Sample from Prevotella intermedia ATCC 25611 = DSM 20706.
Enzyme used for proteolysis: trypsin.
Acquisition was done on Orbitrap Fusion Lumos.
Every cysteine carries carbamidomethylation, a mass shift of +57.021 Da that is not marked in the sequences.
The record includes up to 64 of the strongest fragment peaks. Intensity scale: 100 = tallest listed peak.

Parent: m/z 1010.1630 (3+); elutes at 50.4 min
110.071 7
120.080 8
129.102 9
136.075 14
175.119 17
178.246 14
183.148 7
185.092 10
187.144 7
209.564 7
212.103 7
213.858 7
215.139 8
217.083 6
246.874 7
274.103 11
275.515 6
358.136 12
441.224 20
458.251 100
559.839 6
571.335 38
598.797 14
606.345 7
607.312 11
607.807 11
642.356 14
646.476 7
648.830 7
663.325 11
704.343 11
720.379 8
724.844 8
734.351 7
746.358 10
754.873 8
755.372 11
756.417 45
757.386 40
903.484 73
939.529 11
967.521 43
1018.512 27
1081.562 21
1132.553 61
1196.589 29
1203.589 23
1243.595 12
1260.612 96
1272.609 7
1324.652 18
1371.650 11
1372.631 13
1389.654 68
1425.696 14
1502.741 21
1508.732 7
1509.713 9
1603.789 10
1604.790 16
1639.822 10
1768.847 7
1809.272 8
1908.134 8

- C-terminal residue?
  Arginine (R)

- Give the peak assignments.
  y1+ +R at 175.12 | y3+ +PW at 458.25 | y4+ +L at 571.34 | y6+ +GQ at 756.42 | y7+ +F at 903.48 | y8+ +D at 1018.51 | y9+ +N at 1132.55 | y10+ +A at 1203.59 | y11+ +G at 1260.61 | y12+ +E at 1389.65 | y13+ +L at 1502.74 | y14+ +T at 1603.79 | b2+ +TD at 217.08 | b3+ +G at 274.10 | b6+ +LVR at 642.36 | b7+ +D at 757.39 | b9+ +PI at 967.52 | b10+ +N at 1081.56 | b11+ +D at 1196.59 | b11++ at 598.80 | b12+ +Q at 1324.65 | b13+ +T at 1425.70 | b15+ +TL at 1639.82 | y3-NH3+ at 441.22 | y11-NH3+ at 1243.60 | y12-H2O+ at 1371.65 | y12-NH3+ at 1372.63 | b13-H2O++ at 704.34 | b14-H2O+ at 1508.73 | b14-NH3+ at 1509.71 | b14-H2O++ at 754.87 | a9+ at 939.53 | internal TL-CO at 187.14 | internal TL at 215.14 | internal NDQ at 358.14 | F immonium at 120.08 | b14-H2O++ isotope at 755.37 | y14+ isotope at 1604.79

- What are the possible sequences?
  {"TDGLVRDPINDQTTLEGANDFGQLPWR": "confident, 99%"}

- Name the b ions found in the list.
  b2, b3, b6, b7, b9, b10, b11, b12, b13 and b15.

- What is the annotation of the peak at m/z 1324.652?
  m/z 1324.652 corresponds to b12+, i.e. the first 12 residues (TDGLVRDPINDQ), charge 1+.

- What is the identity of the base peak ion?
  Ion y3+ is the peak at m/z 458.251: the last 3 residues (PWR), charge 1+.